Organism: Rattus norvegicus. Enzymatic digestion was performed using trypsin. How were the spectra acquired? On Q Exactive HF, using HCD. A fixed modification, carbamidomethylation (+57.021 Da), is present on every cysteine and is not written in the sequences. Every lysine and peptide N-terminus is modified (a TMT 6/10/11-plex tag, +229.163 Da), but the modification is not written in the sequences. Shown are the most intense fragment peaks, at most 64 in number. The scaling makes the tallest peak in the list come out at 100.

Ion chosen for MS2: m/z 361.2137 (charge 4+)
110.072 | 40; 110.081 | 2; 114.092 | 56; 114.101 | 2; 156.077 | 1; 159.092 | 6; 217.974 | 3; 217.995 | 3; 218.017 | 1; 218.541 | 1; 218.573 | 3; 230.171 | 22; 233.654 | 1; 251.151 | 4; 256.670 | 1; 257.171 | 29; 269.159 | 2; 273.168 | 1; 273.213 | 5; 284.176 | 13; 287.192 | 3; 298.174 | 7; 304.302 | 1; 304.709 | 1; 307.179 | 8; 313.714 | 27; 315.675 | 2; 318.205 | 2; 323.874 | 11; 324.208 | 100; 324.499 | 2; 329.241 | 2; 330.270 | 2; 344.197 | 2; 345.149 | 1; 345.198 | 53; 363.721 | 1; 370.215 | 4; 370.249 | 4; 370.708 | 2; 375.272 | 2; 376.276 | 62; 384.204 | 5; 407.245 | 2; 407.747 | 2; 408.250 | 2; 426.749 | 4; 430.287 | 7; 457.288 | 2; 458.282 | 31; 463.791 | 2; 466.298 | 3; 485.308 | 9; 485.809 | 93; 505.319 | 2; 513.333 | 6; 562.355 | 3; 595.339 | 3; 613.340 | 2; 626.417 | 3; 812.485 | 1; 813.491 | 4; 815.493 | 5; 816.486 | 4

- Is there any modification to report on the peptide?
  No modification to report.

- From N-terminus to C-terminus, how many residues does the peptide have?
  Residues: 7.

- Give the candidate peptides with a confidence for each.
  {"DREHLWK": 0.99}

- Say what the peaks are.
    110.07 immonium H
  159.09 immonium W
  230.17 cleaved tag
  251.15 b2^2
  273.17 y2-NH3^2
  315.68 b3^2
  345.20 b1
  376.28 y1
  384.20 b4^2
  562.36 y2